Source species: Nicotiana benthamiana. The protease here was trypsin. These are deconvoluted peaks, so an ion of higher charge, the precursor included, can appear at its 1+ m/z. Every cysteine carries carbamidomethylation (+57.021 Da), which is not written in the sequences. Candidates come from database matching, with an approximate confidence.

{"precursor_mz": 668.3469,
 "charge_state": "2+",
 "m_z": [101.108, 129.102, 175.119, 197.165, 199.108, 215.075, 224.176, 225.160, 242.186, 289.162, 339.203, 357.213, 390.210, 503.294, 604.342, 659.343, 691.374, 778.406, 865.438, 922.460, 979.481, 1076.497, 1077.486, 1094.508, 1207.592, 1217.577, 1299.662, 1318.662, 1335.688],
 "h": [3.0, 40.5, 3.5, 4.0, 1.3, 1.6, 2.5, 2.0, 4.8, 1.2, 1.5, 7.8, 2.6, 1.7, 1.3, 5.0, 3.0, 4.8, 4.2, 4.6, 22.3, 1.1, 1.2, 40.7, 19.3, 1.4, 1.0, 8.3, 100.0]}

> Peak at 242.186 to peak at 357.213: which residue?
It works out to 115.027, which fits aspartate (D) (residue mass 115.027).

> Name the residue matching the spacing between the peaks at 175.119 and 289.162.
Difference 114.043, in line with asparagine (N) (residue mass 114.043).

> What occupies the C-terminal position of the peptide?
R = arginine.

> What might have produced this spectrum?
#1 KLDGGSSSTLTNR, probability 0.99

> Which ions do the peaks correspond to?
y1 175.119, y2 289.162, y3 390.210, y4 503.294, y5 604.342, y6 691.374, y7 778.406, y8 865.438, y9 922.460, y10 979.481, y11 1094.508, y12 1207.592, b2 242.186, b3 357.213, y11-H2O 1076.497, y11-NH3 1077.486, b2-H2O 224.176, b2-NH3 225.160, b3-H2O 339.203, a1 101.108, p-H2O²⁺ 659.343, p 1335.688

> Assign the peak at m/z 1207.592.
That peak, m/z 1207.592, is y12: the last 12 residues (LDGGSSSTLTNR), charge 1+.

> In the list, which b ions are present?
b2 and b3.

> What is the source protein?
Peptide-N4-(N-acetyl-beta- glucosaminyl)asparagine amidase A-like (LOC104220039, A0A1U7W3D8, Nicotiana sylvestris), residues 501 to 513.